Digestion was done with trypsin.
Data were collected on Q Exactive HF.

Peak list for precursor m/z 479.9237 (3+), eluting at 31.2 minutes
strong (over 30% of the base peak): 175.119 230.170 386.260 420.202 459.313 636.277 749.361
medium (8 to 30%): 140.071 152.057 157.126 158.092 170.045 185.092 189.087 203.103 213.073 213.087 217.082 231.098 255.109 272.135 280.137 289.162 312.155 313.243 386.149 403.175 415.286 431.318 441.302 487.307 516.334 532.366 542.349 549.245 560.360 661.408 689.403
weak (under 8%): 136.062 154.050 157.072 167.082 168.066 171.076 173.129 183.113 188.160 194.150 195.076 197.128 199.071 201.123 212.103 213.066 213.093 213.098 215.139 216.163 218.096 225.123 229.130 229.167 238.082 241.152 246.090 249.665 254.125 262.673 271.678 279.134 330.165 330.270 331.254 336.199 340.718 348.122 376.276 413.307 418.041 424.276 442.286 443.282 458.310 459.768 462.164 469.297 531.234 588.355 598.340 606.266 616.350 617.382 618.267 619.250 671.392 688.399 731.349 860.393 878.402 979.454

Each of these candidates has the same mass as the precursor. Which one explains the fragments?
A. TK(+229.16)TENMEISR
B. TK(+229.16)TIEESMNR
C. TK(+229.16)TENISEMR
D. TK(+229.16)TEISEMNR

Candidate D: TK(+229.16)TEISEMNR. Counting the matched b and y ions gives 7 for A, 9 for B, 7 for C and 11 for D.

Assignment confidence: 0.99
Fragment ions:
| m/z | ion |
|---|---|
| 230.170 | intact tag |
| 459.313 | b2 |
| 636.277 | y5 |
| 749.361 | y6 |
| 175.119 | y1 |
| 420.202 | y3 |
| 560.360 | b3 |
| 272.135 | y2-NH3 |
| 689.403 | b4 |
| 231.098 | internal-TE |
| 203.103 | internal-TE-CO |
| 542.349 | b3-H2O |
| 549.245 | y4 |
| 217.082 | internal-SE |
| 661.408 | a4 |
| 441.302 | b2-H2O |
| 403.175 | y3-NH3 |
| 158.092 | y1-NH3 |
| 189.087 | internal-SE-CO |
| 213.087 | internal-TE-H2O |
| 289.162 | y2 |
| 312.155 | internal-EIS-H2O |
| 431.318 | a2 |
| 532.366 | a3 |
| 531.234 | y4-H2O |
| 271.678 | b3-H2O 2+ |
| 199.071 | internal-SE-H2O |
| 619.250 | y5-NH3 |
| 442.286 | b2-NH3 |
| 246.090 | internal-MN |
| 731.349 | y6-H2O |
| 618.267 | y5-H2O |
| 588.355 | internal-K(+229.16)TE |
| 201.123 | internal-IS |
| 173.129 | internal-IS-CO |
| 348.122 | internal-SEM |
| 860.393 | y7-H2O |
| 330.165 | internal-EIS |
| 183.113 | internal-IS-H2O |
| 878.402 | y7 |
| 979.454 | y8 |
| 336.199 | b4-H2O 2+ |
| 462.164 | internal-SEMN |
| 671.392 | b4-H2O |
| 218.096 | internal-MN-CO |